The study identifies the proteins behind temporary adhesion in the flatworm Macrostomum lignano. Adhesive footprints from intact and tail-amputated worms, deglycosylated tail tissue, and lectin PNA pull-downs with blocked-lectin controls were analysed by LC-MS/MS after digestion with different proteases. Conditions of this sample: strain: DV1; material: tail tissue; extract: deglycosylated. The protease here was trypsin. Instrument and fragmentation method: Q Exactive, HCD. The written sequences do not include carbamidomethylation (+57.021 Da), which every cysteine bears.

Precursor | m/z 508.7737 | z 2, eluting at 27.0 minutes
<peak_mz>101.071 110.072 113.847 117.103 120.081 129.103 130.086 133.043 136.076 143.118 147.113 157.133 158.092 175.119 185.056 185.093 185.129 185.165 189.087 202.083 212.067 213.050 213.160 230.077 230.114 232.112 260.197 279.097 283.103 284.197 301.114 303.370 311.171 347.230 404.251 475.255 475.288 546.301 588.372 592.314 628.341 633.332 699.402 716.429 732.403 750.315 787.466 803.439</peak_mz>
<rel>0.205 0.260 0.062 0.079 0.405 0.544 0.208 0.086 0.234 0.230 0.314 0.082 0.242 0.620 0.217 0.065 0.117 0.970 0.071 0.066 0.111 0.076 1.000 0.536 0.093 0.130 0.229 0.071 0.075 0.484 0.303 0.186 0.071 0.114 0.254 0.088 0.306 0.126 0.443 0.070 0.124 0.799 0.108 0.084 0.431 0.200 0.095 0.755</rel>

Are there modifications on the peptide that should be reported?
The answer is no.

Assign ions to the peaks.
147.113 y1; 260.197 y2; 347.230 y3; 404.251 y4; 475.288 y5; 588.372 y6; 716.429 y7; 787.466 y8; 230.077 b2; 301.114 b3; 129.103 y1-H2O; 130.086 y1-NH3; 699.402 y7-NH3; 212.067 b2-H2O; 213.050 b2-NH3; 283.103 b3-H2O; 202.083 a2; 101.071 imm Q

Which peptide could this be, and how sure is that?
{"DNAQLAGSLK": 0.99}

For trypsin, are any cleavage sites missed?
Zero.